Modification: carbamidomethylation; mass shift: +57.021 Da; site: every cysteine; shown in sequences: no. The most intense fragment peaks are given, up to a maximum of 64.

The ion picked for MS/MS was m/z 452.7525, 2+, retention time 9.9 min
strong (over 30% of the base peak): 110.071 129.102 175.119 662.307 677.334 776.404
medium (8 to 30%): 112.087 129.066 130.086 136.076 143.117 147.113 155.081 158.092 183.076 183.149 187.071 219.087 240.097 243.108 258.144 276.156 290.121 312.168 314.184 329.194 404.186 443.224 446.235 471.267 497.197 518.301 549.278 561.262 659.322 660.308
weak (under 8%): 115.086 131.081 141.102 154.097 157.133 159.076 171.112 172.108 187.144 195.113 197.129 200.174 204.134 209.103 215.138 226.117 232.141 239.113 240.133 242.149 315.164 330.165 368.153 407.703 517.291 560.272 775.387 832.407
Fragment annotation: y1 +R 175.12; y2 +G 232.14; y3 +P 329.19; y5 +GY 549.28; y6 +Q 677.33; y7 +V 776.40; y1-NH3 158.09; y3-NH3 312.17; y6-NH3 660.31; a2 200.17; Imm-R-NH3 112.09; Imm-Y 136.08
First choice: KVQGYPGR
Estimated confidence: 99%
Next best: nothing close
Modified residues: none
Elemental formula: C40H65N13O11
Mass error: -2.4 ppm
Cleavages seen: 6 of 7
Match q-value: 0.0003
Order not shown by the fragments: G4-Y5

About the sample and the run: Protease used: trypsin. Fragmentation was carried out by HCD, with Q Exactive as the instrument.